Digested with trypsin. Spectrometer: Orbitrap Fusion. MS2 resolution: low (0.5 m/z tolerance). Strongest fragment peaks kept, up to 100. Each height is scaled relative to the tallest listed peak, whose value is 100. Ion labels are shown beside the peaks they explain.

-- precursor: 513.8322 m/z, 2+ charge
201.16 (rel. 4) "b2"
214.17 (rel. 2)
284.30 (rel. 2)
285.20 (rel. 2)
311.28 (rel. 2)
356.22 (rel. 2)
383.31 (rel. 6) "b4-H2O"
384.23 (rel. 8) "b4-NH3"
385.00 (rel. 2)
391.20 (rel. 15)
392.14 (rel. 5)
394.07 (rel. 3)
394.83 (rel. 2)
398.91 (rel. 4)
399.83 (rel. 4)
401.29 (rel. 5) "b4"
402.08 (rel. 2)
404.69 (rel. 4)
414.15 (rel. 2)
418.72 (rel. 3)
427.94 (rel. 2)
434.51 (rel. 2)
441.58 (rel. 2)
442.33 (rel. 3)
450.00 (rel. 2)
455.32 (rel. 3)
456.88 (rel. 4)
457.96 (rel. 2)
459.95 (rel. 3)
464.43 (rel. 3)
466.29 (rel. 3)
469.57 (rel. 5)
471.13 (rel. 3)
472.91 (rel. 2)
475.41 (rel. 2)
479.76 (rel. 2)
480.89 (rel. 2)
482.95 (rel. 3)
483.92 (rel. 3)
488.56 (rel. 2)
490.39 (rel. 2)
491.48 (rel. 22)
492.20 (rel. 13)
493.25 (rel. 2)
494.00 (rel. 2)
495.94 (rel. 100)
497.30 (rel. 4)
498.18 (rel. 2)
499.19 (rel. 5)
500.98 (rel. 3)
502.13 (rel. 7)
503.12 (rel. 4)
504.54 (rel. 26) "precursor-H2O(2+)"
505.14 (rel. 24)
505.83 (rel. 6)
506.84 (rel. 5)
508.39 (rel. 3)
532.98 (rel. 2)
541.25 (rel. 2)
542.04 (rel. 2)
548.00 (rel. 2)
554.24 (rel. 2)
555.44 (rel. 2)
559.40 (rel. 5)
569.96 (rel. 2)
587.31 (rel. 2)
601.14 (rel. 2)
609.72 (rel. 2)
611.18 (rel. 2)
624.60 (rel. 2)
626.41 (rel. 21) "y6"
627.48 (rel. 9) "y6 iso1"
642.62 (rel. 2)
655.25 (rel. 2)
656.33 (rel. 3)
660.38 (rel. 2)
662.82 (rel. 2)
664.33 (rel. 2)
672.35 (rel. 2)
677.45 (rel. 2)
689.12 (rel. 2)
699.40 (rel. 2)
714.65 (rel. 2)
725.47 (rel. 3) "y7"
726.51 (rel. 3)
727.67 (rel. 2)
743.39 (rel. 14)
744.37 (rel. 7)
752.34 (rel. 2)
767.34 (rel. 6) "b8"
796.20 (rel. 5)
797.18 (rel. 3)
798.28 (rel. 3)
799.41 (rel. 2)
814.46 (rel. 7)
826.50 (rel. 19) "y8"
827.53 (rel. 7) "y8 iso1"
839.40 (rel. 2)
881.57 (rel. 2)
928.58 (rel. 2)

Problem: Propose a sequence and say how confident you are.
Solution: VTTVPVGILK
Chance of being right: 95%